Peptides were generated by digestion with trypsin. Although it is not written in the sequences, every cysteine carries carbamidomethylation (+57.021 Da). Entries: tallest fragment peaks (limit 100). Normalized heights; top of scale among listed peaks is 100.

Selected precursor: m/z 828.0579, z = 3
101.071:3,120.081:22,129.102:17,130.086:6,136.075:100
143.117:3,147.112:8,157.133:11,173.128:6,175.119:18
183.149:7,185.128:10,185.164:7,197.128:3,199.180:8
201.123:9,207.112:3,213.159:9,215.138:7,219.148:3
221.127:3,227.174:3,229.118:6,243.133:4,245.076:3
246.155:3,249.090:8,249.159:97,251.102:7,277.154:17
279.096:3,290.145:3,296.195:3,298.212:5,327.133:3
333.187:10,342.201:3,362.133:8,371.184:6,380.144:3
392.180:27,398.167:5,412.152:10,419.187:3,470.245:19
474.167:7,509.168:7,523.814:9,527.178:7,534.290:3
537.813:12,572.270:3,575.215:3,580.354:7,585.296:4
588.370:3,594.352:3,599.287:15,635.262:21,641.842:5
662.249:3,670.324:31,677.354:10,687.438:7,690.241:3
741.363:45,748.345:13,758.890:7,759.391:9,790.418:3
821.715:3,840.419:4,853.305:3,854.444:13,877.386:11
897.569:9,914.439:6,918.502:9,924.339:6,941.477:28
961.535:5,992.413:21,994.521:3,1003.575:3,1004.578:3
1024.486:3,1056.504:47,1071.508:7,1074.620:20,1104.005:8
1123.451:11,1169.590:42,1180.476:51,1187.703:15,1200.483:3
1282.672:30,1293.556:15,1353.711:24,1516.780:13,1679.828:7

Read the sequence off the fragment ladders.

Neutral mass 2481.152 Da (precursor m/z 828.0579, 3+).

Here is the y series, read from the C-terminus and starting from water plus a proton (19.018):
y1 175.119: +156.101 = R
y2 246.155: +71.036 = A
y3 333.187: +87.032 = S
y4 470.245: +137.058 = H
y5 599.287: +129.042 = E
y6 670.324: +71.037 = A
y7 741.363: +71.039 = A
y8 854.444: +113.081 = L/I
y9 941.477: +87.033 = S
y10 1056.504: +115.027 = D
y11 1169.590: +113.086 = L/I
y12 1282.672: +113.082 = L/I
y13 1353.711: +71.039 = A
y14 1516.780: +163.069 = Y
y15 1679.828: +163.048 = Y
Last y -> MH+ (whole peptide): 802.33 = a gap of unknown composition

b ladder from the N-terminus, baseline proton = 1.007:
b2 277.154: +276.147 = a gap that could be L/I + Y
b3 392.180: +115.026 = D
b 1200.483: +808.303 = a gap of unknown composition

The complement of y 1679.828 lies 411.16 from b 392.180: a gap of unknown composition

Sequence with mass gaps: <276.147>D<411.16>YYALLDSLAAEHSAR. Read L as L or I.

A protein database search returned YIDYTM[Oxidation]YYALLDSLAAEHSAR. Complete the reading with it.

YI weighs 276.147, for the gap of 276.147.
YTM[Oxidation] weighs 411.146, for the gap of 411.16.
Whole peptide: calculated 2481.152 Da, measured 2481.152.

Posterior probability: 99%
Assigned peaks: 175.119: y1 +R, 246.155: y2 +A, 333.187: y3 +S, 470.245: y4 +H, 599.287: y5 +E, 670.324: y6 +A, 741.363: y7 +A, 371.184: y7 2+, 854.444: y8 +L, 941.477: y9 +S, 1056.504: y10 +D, 1169.590: y11 +L, 585.296: y11 2+, 1282.672: y12 +L, 641.842: y12 2+, 1353.711: y13 +A, 677.354: y13 2+, 1516.780: y14 +Y, 758.890: y14 2+, 1679.828: y15 +Y, 840.419: y15 2+, 277.154: b2 +YI, 392.180: b3 +D, 1200.483: b9, 249.159: a2, 157.133: int AL-CO, 173.128: int SL-CO, 185.128: int AL, 199.180: int LL-CO, 201.123: int SL, 227.174: int LL, 229.118: int ID, 249.090: int TM[Oxidation], 251.102: int DY-CO, 279.096: int DY, 298.212: int ALL, 327.133: int YY, 342.201: int LLD, 362.133: int DYT-H2O, 380.144: int DYT, 398.167: int YYA, 412.152: int YTM[Oxidation], 474.167: int M[Oxidation]YY, 527.178: int DYTM[Oxidation], 575.215: int YTM[Oxidation]Y, 136.075: imm Y, 759.391: y14 2+ 13C